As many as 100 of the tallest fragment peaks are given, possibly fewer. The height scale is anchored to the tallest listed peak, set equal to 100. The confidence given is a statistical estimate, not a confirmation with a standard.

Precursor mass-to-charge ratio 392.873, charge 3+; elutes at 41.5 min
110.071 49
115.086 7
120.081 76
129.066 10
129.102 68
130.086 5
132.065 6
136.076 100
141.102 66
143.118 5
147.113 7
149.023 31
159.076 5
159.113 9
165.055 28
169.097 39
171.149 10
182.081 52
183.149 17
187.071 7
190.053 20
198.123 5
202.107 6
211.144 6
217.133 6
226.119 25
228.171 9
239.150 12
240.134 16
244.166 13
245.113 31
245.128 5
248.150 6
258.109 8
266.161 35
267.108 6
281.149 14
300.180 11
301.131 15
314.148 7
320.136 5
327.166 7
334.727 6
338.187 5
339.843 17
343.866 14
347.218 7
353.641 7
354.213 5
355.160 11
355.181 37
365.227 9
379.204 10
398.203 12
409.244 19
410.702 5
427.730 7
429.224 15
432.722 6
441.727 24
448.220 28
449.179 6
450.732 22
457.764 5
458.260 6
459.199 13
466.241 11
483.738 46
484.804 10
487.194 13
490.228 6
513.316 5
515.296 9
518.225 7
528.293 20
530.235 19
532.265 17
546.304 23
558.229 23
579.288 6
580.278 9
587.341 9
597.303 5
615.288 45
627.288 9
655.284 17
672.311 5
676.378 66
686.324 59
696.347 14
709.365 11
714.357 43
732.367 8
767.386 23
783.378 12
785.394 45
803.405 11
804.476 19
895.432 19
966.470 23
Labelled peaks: imm. H 110.07 | imm. Y 136.08 | y1 182.08 | a2 183.15 | b2 211.14 | internal PAG 226.12 | internal AGE 258.11 | y2 281.15 | internal PAGE 355.16 | y9+++ 355.18 | internal HKV 365.23 | y3 409.24 | y6-H2O++ 410.70 | internal YHK 429.22 | y7++ 448.22 | y8++ 483.74 | internal GEYH 487.19 | internal PAGEY 518.23 | y4-H2O 528.29 | y9++ 532.27 | y4 546.30 | internal PAGEYH 655.28 | y5 709.37 | y7 895.43 | y8 966.47
Proposed peptide: LPAGEYHKVY
Conf.: secure
PTMs: none; Elemental formula: C56H81N13O15; Share of listed intensity explained: 32%; Bonds covered: 8 of 9; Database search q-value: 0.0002; Organism: Homo sapiens; Precursor neutral mass: 1175.597 Da

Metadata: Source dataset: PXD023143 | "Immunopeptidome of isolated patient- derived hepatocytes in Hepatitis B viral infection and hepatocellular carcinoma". The sample derives from Homo sapiens. The experiment did not involve protease digestion of the sample. Fragmentation by HCD; spectra measured on Orbitrap Fusion Lumos.